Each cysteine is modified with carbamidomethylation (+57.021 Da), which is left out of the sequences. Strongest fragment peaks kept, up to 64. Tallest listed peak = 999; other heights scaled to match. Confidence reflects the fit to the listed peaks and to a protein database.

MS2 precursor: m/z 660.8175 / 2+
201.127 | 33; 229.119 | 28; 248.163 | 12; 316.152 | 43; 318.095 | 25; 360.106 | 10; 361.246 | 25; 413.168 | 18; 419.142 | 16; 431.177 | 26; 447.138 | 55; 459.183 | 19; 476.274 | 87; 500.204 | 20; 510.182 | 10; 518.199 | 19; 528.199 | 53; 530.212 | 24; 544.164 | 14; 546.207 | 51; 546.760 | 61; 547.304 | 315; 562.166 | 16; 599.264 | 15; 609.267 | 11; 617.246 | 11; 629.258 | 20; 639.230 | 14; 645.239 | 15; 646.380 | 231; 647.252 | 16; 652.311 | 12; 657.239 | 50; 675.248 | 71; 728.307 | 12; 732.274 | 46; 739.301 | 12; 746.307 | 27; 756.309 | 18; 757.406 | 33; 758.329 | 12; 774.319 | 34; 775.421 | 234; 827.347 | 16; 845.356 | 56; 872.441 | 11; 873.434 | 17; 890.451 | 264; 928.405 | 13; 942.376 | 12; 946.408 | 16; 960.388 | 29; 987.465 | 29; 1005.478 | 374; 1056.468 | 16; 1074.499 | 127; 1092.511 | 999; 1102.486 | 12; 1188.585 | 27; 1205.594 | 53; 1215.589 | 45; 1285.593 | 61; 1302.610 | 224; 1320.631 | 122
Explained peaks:
- 248.163: y2 +TK
- 361.246: y3 +I
- 476.274: y4 +D
- 646.380: y6 +VA
- 775.421: y7 +E
- 890.451: y8 +D
- 1005.478: y9 +D
- 1092.511: y10 +S
- 546.760: y10^2
- 1205.594: y11 +L
- 229.119: b2 +DL
- 316.152: b3 +S
- 431.177: b4 +D
- 546.207: b5 +D
- 675.248: b6 +E
- 774.319: b7 +V
- 845.356: b8 +A
- 960.388: b9 +D
- 757.406: y7-H2O
- 872.441: y8-H2O
- 987.465: y9-H2O
- 1074.499: y10-H2O
- 413.168: b4-H2O
- 528.199: b5-H2O
- 657.239: b6-H2O
- 756.309: b7-H2O
- 827.347: b8-H2O
- 942.376: b9-H2O
- 201.127: a2
- 647.252: a6
- 1320.631: p
- 318.095: int SDD
- 360.106: int DDE
- 447.138: int SDDE
What it could be:
1. DLSDDEVADITK (prob. 99%)
Molecular formula: C54H89N13O25 | Calculated mass: 1319.6093 Da | Bond coverage: 10 of 11 | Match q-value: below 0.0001 | From protein: 3-methyl-2-oxobutanoate hydroxymethyltransferase (AM587_10015201, W2HKY0) | Species: Phytophthora nicotianae

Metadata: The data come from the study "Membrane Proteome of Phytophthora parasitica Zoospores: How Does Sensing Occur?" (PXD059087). Source organism: Phytophthora nicotianae. Conditions of this sample: material: zoospore flagella membrane fraction; time: zoospore stage; medium: V8 liquid medium, then 2% water agar for 7 days, zoospores released in water; extract: membrane-enriched (Mem-PER), SDS-PAGE gel band in-gel tryptic digest. The protease here was trypsin. For these measurements the instrument was timsTOF Pro.